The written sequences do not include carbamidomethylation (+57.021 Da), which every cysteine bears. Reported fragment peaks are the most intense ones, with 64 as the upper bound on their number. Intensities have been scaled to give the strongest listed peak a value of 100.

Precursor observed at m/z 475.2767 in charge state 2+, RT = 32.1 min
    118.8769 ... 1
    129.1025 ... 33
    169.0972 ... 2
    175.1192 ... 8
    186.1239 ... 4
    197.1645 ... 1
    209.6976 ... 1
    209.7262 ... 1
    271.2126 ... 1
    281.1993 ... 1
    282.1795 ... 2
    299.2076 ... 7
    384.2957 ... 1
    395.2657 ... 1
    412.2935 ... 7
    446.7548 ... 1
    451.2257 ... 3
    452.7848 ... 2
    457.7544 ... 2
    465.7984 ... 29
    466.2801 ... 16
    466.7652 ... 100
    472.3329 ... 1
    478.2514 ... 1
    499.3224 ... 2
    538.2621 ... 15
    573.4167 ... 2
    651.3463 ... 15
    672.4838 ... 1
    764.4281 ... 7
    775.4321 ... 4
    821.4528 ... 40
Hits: {"KGILSFER": "very high"}
Formula: C43H72N12O12
Calculated mass: 948.5393 Da
Observed mass: 948.539 Da
Residues whose order the peaks leave open: F6-E7
Fragment assignments: b(2)-NH3 = 169.0972, y(1) = 175.1192, b(2) = 186.1239, a(3) = 271.2126, b(3)-H2O = 281.1993, b(3)-NH3 = 282.1795, b(3) = 299.2076, a(4) = 384.2957, b(4)-NH3 = 395.2657, b(4) = 412.2935, y(3) = 451.2257, parent-NH3++ = 466.7652, b(5) = 499.3224, y(4) = 538.2621, y(5) = 651.3463, y(6) = 764.4281, b(7) = 775.4321, y(7) = 821.4528

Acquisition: Conditions of this sample: run type: standard. Peptides were fragmented with HCD. Sample: chemically synthesised peptides.